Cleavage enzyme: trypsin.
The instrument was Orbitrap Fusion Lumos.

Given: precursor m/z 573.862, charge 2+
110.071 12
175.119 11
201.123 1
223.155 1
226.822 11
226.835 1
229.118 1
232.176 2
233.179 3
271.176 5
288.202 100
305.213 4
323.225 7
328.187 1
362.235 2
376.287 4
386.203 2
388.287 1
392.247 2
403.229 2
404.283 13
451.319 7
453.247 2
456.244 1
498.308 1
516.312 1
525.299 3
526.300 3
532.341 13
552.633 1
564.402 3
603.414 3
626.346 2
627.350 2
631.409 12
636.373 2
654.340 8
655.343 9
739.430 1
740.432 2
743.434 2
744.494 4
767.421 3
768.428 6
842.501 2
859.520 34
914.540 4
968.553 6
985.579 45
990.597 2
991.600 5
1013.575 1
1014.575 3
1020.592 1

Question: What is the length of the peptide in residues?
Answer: 7 amino acid residues.

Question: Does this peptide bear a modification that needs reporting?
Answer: Yes (a TMTpro tag on the N-terminus).

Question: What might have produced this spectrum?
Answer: [TMTpro]-VQVIDIR
Probability correct: 98%

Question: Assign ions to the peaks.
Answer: y1 (175.12); internal-ID-CO (201.12); internal-ID (229.12); y2-NH3 (271.18); y2 (288.20); whole tag (305.21); internal-VID (328.19); a1 (376.29); y3-NH3 (386.20); y3 (403.23); b1 (404.28); internal-QVID (456.24); y4 (516.31); b2 (532.34); a3 (603.41); b3 (631.41); y6 (743.43); b4 (744.49); b5-NH3 (842.50); b5 (859.52)

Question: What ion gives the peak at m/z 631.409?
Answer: Ion b3 is the peak at m/z 631.409: the first 3 residues (VQV), charge 1+.

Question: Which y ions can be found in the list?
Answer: y1, y2, y3, y4 and y6.

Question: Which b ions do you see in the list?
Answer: b1, b2, b3, b4 and b5.